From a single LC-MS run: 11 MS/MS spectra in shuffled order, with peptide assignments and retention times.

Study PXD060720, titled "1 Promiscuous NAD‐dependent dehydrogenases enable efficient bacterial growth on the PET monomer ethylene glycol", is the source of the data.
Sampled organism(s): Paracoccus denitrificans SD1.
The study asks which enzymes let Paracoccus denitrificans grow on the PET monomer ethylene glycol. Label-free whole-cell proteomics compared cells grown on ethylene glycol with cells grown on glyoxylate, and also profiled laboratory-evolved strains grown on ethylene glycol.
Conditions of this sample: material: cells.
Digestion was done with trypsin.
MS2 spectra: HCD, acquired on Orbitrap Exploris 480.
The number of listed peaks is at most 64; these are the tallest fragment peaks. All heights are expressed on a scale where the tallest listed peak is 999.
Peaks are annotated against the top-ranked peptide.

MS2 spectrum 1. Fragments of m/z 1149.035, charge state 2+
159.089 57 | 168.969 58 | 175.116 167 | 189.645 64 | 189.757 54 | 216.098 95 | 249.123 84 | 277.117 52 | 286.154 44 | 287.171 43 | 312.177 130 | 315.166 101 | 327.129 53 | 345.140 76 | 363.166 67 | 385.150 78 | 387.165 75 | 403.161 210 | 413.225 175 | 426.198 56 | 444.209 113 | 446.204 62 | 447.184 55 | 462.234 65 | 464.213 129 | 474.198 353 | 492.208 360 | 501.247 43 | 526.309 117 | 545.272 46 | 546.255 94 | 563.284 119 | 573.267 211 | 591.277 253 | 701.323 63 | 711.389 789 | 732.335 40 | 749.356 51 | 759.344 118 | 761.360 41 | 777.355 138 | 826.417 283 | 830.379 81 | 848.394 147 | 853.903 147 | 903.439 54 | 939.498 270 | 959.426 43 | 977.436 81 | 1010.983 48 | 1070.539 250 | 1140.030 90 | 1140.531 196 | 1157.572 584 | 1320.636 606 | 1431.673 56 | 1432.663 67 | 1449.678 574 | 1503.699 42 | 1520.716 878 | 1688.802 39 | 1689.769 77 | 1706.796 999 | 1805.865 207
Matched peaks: 175.116 [y1 +R], 312.177 [y2 +H], 413.225 [y3 +T], 526.309 [y4 +L], 711.389 [y6 +GQ], 826.417 [y7 +D], 939.498 [y8 +L], 1070.539 [y9 +M], 1157.572 [y10 +S], 1320.636 [y11 +Y], 1449.678 [y12 +E], 1520.716 [y13 +A], 1706.796 [y14 +W], 853.903 [y14^2+], 1805.865 [y15 +V], 903.439 [y15^2+], 1010.983 [y18^2+ +SGA], 277.117 [b2 +EF], 492.208 [b5 +SGA], 591.277 [b6 +V], 777.355 [b7 +W], 848.394 [b8 +A], 977.436 [b9 +E], 1431.673 [y12-18], 1432.663 [y12-17], 1503.699 [y13-17], 1689.769 [y14-17], 403.161 [b4-18], 474.198 [b5-18], 573.267 [b6-18], 759.344 [b7-18], 830.379 [b8-18], 959.426 [b9-18], 249.123 [a2], 464.213 [a5], 563.284 [a6], 749.356 [a7], 1140.030 [parent-18^2+], 1140.531 [parent-17^2+], 216.098 [internal-SGA], 286.154 [internal-VW], 315.166 [internal-SGAV], 363.166 [internal-FSGA], 387.165 [internal-WAE], 159.089 [imm W]
Candidate: EFSGAVWAEYSMLDGQLTHR
Confidence: very strong, 99%
Retention time: 90.9 min

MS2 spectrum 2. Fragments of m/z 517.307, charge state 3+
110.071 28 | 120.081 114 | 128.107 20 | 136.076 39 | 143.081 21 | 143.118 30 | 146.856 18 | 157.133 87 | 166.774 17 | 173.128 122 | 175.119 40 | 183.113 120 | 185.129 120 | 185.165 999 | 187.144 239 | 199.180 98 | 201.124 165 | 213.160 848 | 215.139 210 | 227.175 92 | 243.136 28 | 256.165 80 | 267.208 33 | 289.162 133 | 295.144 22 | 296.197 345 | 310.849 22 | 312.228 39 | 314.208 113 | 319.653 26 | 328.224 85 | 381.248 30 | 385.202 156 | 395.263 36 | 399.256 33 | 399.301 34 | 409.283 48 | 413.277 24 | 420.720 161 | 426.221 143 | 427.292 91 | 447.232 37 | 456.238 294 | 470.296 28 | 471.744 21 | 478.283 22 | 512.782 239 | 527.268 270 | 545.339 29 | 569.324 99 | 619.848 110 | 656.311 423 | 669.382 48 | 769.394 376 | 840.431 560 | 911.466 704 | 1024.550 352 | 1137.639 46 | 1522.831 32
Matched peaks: 175.119 [y1 +R], 289.162 [y3 +GG], 426.221 [y4 +H], 527.268 [y5 +T], 656.311 [y6 +E], 769.394 [y7 +L], 385.202 [y7^2+], 840.431 [y8 +A], 420.720 [y8^2+], 911.466 [y9 +A], 456.238 [y9^2+], 1024.550 [y10 +L], 512.782 [y10^2+], 1137.639 [y11 +L], 569.324 [y11^2+], 619.848 [y12^2+ +T], 669.382 [y13^2+ +V], 213.160 [b2 +VL], 312.228 [b3 +V], 413.277 [b4 +T], 319.653 [y6-18^2+], 447.232 [y9-18^2+], 395.263 [b4-18], 185.165 [a2], 143.081 [internal-AA], 157.133 [internal-LA-28], 173.128 [internal-VT-28], 183.113 [internal-VT-18], 185.129 [internal-LA], 187.144 [internal-TL-28], 199.180 [internal-LL-28], 201.124 [internal-VT], 215.139 [internal-TL], 227.175 [internal-LL], 243.136 [internal-LE], 256.165 [internal-LAA], 296.197 [internal-LVT-18], 314.208 [internal-LVT], 328.224 [internal-TLL], 427.292 [internal-LVTL], 110.071 [imm H]
Candidate: VLVTLLAALETHGGR
Confidence: very strong, 99%
Retention time: 91.2 min

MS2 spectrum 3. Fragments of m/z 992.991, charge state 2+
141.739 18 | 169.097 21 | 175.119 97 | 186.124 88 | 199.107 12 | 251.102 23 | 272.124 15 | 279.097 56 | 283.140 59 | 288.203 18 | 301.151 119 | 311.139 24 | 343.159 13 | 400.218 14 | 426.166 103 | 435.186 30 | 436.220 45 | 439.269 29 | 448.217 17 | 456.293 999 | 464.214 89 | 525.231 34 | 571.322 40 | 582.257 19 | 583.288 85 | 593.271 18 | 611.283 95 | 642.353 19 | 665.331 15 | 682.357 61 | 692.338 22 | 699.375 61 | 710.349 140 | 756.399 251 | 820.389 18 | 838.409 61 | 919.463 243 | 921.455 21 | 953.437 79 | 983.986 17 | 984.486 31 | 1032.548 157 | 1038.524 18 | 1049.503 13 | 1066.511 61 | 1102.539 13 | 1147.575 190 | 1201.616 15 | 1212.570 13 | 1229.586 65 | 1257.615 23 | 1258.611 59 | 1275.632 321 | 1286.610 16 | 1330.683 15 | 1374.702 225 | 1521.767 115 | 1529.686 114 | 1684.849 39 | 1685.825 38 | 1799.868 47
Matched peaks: 175.119 [y1 +R], 288.203 [y2 +L], 456.293 [y4 +PA], 571.322 [y5 +D], 642.353 [y6 +A], 699.375 [y7 +G], 756.399 [y8 +G], 919.463 [y9 +Y], 1032.548 [y10 +L], 1147.575 [y11 +D], 1275.632 [y12 +Q], 1374.702 [y13 +V], 1521.767 [y14 +F], 1799.868 [y16 +DY], 186.124 [b2 +GK], 301.151 [b3 +D], 464.214 [b4 +Y], 611.283 [b5 +F], 710.349 [b6 +V], 838.409 [b7 +Q], 953.437 [b8 +D], 1066.511 [b9 +L], 1229.586 [b10 +Y], 1286.610 [b11 +G], 1529.686 [b14 +GAD], 439.269 [y4-17], 682.357 [y7-17], 1257.615 [y12-18], 1258.611 [y12-17], 169.097 [b2-17], 283.140 [b3-18], 593.271 [b5-18], 692.338 [b6-18], 1049.503 [b9-17], 436.220 [a4], 583.288 [a5], 1038.524 [a9], 983.986 [parent-18^2+], 984.486 [parent-17^2+], 251.102 [internal-DY-28], 279.097 [internal-DY], 311.139 [internal-YF], 343.159 [internal-VQD], 426.166 [internal-DYF], 525.231 [internal-DYFV]
Candidate: GKDYFVQDLYGGADPALR
Confidence: very strong, 99%
Retention time: 66.7 min

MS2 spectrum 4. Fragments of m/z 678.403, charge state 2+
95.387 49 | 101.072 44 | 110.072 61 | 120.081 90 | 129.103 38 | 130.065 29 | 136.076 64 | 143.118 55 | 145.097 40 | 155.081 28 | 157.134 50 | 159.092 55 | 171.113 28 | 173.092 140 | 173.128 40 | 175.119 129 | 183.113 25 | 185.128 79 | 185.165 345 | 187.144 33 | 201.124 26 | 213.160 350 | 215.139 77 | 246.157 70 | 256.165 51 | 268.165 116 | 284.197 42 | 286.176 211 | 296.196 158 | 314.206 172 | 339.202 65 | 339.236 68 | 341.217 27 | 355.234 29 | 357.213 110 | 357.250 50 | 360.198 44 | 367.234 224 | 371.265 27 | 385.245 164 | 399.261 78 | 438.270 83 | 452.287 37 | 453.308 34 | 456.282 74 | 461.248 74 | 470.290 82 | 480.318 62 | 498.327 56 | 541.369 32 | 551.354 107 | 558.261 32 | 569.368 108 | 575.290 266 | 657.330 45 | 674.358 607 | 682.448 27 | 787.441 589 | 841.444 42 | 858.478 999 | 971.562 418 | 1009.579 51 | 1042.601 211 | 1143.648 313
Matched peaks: 175.119 [y1 +R], 246.157 [y2 +A], 360.198 [y3 +N], 461.248 [y4 +T], 575.290 [y5 +N], 674.358 [y6 +V], 787.441 [y7 +I], 858.478 [y8 +A], 971.562 [y9 +L], 1042.601 [y10 +A], 1143.648 [y11 +T], 213.160 [b2 +VL], 314.206 [b3 +T], 385.245 [b4 +A], 498.327 [b5 +L], 569.368 [b6 +A], 682.448 [b7 +I], 558.261 [y5-17], 657.330 [y6-17], 841.444 [y8-17], 296.196 [b3-18], 367.234 [b4-18], 480.318 [b5-18], 551.354 [b6-18], 185.165 [a2], 357.250 [a4], 541.369 [a6], 145.097 [internal-TA-28], 155.081 [internal-TA-18], 157.134 [internal-AL-28], 173.092 [internal-TA], 185.128 [internal-AL], 187.144 [internal-LT-28], 215.139 [internal-LT], 256.165 [internal-ALA], 268.165 [internal-LTA-18], 284.197 [internal-AIV], 286.176 [internal-LTA], 357.213 [internal-TALA], 399.261 [internal-LTAL]
Candidate: VLTALAIVNTNAR
Confidence: very strong, 99%
Retention time: 66.3 min

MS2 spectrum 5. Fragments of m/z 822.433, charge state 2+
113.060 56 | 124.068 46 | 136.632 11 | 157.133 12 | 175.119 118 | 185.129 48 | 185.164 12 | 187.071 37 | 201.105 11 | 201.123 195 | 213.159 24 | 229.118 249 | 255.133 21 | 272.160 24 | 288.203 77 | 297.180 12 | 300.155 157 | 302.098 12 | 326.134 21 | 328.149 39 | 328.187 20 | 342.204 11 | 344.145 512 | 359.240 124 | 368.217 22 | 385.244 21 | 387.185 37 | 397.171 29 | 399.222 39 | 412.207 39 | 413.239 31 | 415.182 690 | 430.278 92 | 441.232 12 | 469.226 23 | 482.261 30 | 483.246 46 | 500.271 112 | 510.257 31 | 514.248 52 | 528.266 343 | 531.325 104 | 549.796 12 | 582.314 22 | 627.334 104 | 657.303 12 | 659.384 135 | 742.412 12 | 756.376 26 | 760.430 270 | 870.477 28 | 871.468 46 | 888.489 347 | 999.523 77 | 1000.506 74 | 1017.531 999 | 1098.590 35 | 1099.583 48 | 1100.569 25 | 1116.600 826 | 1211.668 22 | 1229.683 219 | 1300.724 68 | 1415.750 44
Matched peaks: 175.119 [y1 +R], 288.203 [y2 +L], 359.240 [y3 +A], 430.278 [y4 +A], 531.325 [y5 +T], 659.384 [y6 +Q], 760.430 [y7 +T], 888.489 [y8 +Q], 1017.531 [y9 +E], 1116.600 [y10 +V], 1229.683 [y11 +L], 1300.724 [y12 +A], 1415.750 [y13 +D], 229.118 [b2 +DL], 344.145 [b3 +D], 415.182 [b4 +A], 528.266 [b5 +L], 627.334 [b6 +V], 756.376 [b7 +E], 870.477 [y8-18], 871.468 [y8-17], 999.523 [y9-18], 1000.506 [y9-17], 1098.590 [y10-18], 1099.583 [y10-17], 549.796 [y10-18^2+], 1211.668 [y11-18], 326.134 [b3-18], 397.171 [b4-18], 510.257 [b5-18], 201.123 [a2], 387.185 [a4], 500.271 [a5], 157.133 [internal-AL-28], 185.129 [internal-AL], 185.164 [internal-LV-28], 187.071 [internal-DA], 213.159 [internal-LV], 300.155 [internal-LDA], 342.204 [internal-LVE], 399.222 [internal-DALV], 413.239 [internal-LDAL]
Candidate: DLDALVEQTQTAALR
Confidence: very strong, 99%
Retention time: 74.9 min

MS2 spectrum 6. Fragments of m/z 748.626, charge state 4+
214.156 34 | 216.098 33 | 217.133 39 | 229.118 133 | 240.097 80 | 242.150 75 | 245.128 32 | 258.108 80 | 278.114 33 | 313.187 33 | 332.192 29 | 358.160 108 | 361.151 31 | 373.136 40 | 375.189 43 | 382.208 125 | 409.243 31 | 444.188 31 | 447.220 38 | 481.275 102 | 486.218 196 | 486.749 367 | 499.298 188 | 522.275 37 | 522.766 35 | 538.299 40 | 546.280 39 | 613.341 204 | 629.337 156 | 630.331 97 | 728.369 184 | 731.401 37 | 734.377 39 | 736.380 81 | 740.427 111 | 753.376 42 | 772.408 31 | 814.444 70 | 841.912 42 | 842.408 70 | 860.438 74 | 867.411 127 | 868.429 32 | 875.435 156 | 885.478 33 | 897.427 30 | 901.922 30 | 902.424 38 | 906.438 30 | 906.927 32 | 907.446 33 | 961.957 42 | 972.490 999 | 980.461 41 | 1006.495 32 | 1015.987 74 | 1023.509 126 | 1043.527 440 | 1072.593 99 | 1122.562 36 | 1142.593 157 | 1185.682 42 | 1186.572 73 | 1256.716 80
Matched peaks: 499.298 [y4], 613.341 [y5 +N], 728.369 [y6 +D], 875.435 [y7 +F], 972.490 [y8 +P], 486.749 [y8^2+], 1043.527 [y9 +A], 1142.593 [y10 +V], 229.118 [b2 +LD], 358.160 [b3 +E], 486.218 [b4 +Q], 753.376 [b7 +PGL], 1023.509 [b10 +NVG], 1186.572 [b11 +Y], 216.098 [internal-NT], 217.133 [internal-PF-28], 240.097 [internal-EQ-18], 245.128 [internal-PF], 258.108 [internal-EQ], 278.114 [internal-YN], 373.136 [internal-DEQ], 382.208 [internal-PGLN], 481.275 [internal-PGLNV], 538.299 [internal-PGLNVG]
Candidate: LDEQPGLNVGYLAYNTTVAPFDNPQVR
Confidence: very strong, 99%
Retention time: 92.8 min

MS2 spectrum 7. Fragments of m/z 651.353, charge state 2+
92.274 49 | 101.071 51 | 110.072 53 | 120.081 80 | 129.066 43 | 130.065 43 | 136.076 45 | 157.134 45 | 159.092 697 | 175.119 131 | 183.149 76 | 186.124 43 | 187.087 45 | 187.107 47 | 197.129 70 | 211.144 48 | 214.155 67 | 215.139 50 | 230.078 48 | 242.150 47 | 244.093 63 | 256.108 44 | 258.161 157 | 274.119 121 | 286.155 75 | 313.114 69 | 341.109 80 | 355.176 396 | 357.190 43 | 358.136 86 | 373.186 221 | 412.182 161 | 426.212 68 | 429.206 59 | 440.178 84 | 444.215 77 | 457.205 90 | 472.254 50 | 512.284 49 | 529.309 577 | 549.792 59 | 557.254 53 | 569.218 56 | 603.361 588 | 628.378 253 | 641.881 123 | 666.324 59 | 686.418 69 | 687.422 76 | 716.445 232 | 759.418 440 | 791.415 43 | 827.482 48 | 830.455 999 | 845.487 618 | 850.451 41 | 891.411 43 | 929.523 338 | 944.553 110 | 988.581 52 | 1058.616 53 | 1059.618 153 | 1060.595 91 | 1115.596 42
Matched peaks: 175.119 [y1 +R], 529.309 [y5], 628.378 [y6 +V], 759.418 [y7 +M], 830.455 [y8 +A], 929.523 [y9 +V], 1115.596 [y10 +W], 187.107 [b2 +VS], 373.186 [b3 +W], 472.254 [b4 +V], 512.284 [y5-17], 549.792 [y10-17^2+], 355.176 [b3-18], 197.129 [internal-VP], 256.108 [internal-SW-18], 258.161 [internal-WV-28], 274.119 [internal-SW], 286.155 [internal-WV], 357.190 [internal-WVA], 159.092 [imm W]
Candidate: VSWVAMVPVTGR
Confidence: very strong, 99%
Probably mixed in: AGDNVEIPAFLR, 2+, precursor 651.35. Ions: 129.066 [b2], 244.093 [b3], 358.136 [b4], 457.205 [b5], 603.361 [y5], 716.445 [y6], 845.487 [y7], 944.553 [y8]
Retention time: 75.3 min

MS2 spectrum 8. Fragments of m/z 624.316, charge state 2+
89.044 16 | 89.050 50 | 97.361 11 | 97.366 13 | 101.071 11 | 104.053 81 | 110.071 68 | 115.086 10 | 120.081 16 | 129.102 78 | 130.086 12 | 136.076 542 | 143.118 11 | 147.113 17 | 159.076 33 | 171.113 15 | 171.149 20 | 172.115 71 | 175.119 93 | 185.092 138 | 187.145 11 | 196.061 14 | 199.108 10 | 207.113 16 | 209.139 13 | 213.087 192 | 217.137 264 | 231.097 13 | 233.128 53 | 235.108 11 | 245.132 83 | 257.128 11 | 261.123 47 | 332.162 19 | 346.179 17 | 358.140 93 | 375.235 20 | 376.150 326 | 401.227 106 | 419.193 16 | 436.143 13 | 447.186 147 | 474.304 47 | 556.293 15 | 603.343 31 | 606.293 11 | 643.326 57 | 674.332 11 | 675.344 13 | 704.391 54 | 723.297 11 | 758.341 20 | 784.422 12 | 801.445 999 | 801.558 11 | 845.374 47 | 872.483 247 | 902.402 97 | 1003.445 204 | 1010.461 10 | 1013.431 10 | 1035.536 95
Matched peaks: 175.119 [y1 +R], 375.235 [y3 +SI], 474.304 [y4 +V], 603.343 [y5 +E], 704.391 [y6 +T], 801.445 [y7 +P], 401.227 [y7^2+], 872.483 [y8 +A], 1035.536 [y9 +Y], 213.087 [b2 +DP], 376.150 [b3 +Y], 447.186 [b4 +A], 784.422 [y7-17], 358.140 [b3-18], 185.092 [a2], 419.193 [a4], 171.113 [internal-PT-28], 199.108 [internal-PT], 207.113 [internal-YA-28], 231.097 [internal-TE], 233.128 [internal-PY-28], 235.108 [internal-YA], 261.123 [internal-PY], 332.162 [internal-PYA], 136.076 [imm Y]
Candidate: DPYAPTEVSIR
Confidence: very strong, 99%
Retention time: 41.2 min

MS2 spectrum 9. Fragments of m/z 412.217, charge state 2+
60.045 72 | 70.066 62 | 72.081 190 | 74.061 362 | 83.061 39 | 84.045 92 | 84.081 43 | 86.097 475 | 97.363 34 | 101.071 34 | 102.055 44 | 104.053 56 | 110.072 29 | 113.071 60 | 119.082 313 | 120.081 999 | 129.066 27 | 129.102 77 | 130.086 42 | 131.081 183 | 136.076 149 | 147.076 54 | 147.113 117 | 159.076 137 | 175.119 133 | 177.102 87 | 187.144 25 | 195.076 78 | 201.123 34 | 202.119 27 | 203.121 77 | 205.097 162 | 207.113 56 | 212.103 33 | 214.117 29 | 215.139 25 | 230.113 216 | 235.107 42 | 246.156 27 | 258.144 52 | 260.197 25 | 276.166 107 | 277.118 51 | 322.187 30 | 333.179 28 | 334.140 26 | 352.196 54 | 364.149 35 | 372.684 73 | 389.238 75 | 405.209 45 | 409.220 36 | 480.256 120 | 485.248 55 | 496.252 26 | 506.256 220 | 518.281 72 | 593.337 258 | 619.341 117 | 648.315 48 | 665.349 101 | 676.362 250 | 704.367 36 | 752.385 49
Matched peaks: 175.119 [y1 +R], 276.166 [y2 +T], 405.209 [y3 +E], 506.256 [y4 +T], 619.341 [y5 +L], 676.362 [y6 +G], 205.097 [b2 +FG], 177.102 [a2], 74.061 [imm T], 84.045 [imm E-18], 86.097 [imm L/I], 102.055 [imm E], 120.081 [imm F]
Candidate: FGLTETR
Confidence: very strong, 99%
Probably mixed in: ASFEIEK, 2+, precursor 412.21. Ions: 147.113 [y1], 159.076 [b2], 389.238 [y3], 518.281 [y4], 665.349 [y5], 752.385 [y6]
Retention time: 29.0 min

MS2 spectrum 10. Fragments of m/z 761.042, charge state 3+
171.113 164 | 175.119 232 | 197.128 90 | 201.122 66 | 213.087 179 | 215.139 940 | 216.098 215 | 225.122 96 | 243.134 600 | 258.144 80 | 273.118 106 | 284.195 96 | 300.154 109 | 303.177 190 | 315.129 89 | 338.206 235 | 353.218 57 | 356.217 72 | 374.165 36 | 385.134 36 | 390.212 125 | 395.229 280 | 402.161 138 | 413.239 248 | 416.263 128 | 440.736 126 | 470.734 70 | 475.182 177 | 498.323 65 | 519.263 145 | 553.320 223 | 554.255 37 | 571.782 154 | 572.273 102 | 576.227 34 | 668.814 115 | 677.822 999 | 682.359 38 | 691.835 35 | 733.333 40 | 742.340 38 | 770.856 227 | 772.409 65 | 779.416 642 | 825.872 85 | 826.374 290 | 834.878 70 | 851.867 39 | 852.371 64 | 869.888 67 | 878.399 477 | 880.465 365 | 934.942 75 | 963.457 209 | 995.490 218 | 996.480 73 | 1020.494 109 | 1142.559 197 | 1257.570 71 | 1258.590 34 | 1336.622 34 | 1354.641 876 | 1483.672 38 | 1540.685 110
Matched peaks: 175.119 [y1 +R], 303.177 [y2 +Q], 416.263 [y3 +I], 553.320 [y4 +H], 682.359 [y5 +E], 779.416 [y6 +P], 390.212 [y6^2+], 880.465 [y7 +T], 440.736 [y7^2+], 995.490 [y8 +D], 1142.559 [y9 +F], 571.782 [y9^2+], 1257.570 [y10 +D], 1354.641 [y11 +P], 677.822 [y11^2+], 1483.672 [y12 +E], 742.340 [y12^2+], 1540.685 [y13 +G], 770.856 [y13^2+], 834.878 [y14^2+ +Q], 878.399 [y15^2+ +S], 934.942 [y16^2+ +L], 963.457 [y17^2+ +G], 243.134 [b2 +EI], 356.217 [b3 +I], 413.239 [b4 +G], 1336.622 [y11-18], 668.814 [y11-18^2+], 733.333 [y12-18^2+], 825.872 [y14-18^2+], 826.374 [y14-17^2+], 869.888 [y15-17^2+], 225.122 [b2-18], 338.206 [b3-18], 395.229 [b4-18], 215.139 [a2], 171.113 [internal-IG], 201.122 [internal-LS], 213.087 [internal-PD], 216.098 [internal-SQ], 258.144 [internal-GLS], 273.118 [internal-SQG], 284.195 [internal-IIG], 315.129 [internal-QGE], 402.161 [internal-SQGE], 475.182 [internal-PDFD], 576.227 [internal-PDFDT]
Candidate: EIIGLSQGEPDFDTPEHIQR
Confidence: very strong, 99%
Retention time: 61.4 min

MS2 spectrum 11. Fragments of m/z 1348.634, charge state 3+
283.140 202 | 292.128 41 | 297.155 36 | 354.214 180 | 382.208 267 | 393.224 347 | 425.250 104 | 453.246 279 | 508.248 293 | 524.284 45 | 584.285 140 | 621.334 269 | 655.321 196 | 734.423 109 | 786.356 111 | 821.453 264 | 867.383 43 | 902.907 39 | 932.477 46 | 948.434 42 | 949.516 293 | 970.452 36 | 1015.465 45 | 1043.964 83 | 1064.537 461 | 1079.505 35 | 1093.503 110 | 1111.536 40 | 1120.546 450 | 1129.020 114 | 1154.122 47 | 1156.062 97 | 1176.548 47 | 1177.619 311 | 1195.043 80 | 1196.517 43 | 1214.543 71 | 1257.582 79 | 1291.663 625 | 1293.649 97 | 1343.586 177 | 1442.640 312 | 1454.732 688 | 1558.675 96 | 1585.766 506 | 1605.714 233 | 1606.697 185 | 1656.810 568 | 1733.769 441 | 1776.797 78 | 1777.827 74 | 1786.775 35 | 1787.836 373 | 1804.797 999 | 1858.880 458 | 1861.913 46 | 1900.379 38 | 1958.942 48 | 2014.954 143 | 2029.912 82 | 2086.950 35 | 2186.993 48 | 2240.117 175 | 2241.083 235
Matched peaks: 393.224 [y3 +FAR], 508.248 [y4 +D], 621.334 [y5 +I], 734.423 [y6 +I], 821.453 [y7 +S], 949.516 [y8 +Q], 1064.537 [y9 +D], 1177.619 [y10 +L], 1291.663 [y11 +N], 1454.732 [y12 +Y], 1585.766 [y13 +M], 1656.810 [y14 +A], 1787.836 [y15 +M], 1858.880 [y16 +A], 2014.954 [y18 +GV], 2240.117 [y21 +PGA], 1120.546 [y21^2+], 1156.062 [y22^2+ +A], 948.434 [b9], 1214.543 [b11 +EH], 1343.586 [b12 +E], 1442.640 [b13 +V], 1605.714 [b14 +Y], 1733.769 [b15 +Q], 867.383 [b15^2+], 1804.797 [b16 +A], 902.907 [b16^2+], 2029.912 [b19 +PGA], 1015.465 [b19^2+], 2086.950 [b20 +G], 1043.964 [b20^2+], 1093.503 [b21^2+ +V], 1129.020 [b22^2+ +A], 932.477 [y8-17], 1111.536 [y21-18^2+], 1196.517 [b11-18], 1786.775 [b16-18], 1776.797 [a16], 283.140 [internal-PGAG], 292.128 [internal-YQ], 297.155 [internal-QAP], 382.208 [internal-PGAGV], 453.246 [internal-PGAGVA]
Candidate: FVGEDGETIEHEVYQAPGAGVAMAMYNLDQSIIDFAR
Confidence: very strong, 99%
Retention time: 117.3 min